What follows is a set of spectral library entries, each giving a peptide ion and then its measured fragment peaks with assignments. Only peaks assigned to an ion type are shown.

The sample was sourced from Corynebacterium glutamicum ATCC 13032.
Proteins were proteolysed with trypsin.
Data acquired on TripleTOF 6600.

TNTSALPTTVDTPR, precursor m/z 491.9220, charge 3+
175.119 36 y1
198.091 12 b2-H2O
216.101 33 b2
255.146 56 y2-NH3
272.171 35 y2
294.155 16 y5^2+
317.151 14 b3
356.188 23 y3-NH3
373.222 100 y3
386.171 16 b4-H2O
457.205 21 b5-H2O
470.235 22 y4-H2O
475.218 12 b5
488.246 69 y4
570.295 24 b6-H2O
587.315 37 y5
688.362 47 y6
789.415 27 y7
868.453 49 y8-H2O
ID confidence: almost certain